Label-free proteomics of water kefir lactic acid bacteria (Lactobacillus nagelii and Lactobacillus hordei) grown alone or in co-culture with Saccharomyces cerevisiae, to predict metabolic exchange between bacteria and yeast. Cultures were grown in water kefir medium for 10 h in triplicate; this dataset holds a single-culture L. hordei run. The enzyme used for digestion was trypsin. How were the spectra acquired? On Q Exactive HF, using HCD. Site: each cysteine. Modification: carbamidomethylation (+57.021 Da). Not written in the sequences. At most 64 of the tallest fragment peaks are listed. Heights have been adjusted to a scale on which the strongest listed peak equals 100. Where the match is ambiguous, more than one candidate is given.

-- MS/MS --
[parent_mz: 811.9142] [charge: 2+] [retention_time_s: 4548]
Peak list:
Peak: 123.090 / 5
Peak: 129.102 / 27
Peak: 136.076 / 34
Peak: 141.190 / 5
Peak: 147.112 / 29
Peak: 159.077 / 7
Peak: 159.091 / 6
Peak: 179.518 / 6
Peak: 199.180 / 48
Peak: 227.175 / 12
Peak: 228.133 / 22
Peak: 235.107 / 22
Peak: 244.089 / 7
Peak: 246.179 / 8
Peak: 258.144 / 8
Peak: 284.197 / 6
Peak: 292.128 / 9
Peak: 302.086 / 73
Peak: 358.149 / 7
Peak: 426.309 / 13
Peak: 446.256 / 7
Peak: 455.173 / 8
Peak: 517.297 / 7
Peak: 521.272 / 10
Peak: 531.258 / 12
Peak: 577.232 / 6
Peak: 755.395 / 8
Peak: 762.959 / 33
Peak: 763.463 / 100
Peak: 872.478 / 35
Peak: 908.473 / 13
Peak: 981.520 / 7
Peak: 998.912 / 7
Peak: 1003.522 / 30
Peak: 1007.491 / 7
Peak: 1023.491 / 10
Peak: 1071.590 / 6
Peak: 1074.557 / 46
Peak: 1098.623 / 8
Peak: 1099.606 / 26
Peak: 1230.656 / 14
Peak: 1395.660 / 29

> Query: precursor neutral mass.
1621.814 Da; that is (m/z − 1.00728) times 2.

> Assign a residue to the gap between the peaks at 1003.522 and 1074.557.
The gap equals 71.035 and corresponds to alanine (A), which has a residue mass of 71.037.

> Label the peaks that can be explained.
147.112 y1, 517.297 y4, 872.478 y8, 1003.522 y9, 1074.557 y10, 1230.656 y12, 235.107 b2, 292.128 b3, 129.102 y1-H2O, 531.258 b6-H2O, 228.133 GVA internal, 258.144 TGV internal, 136.076 imm. Y

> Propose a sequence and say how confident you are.
YAGTGVAMGNAIEQIK, 0.99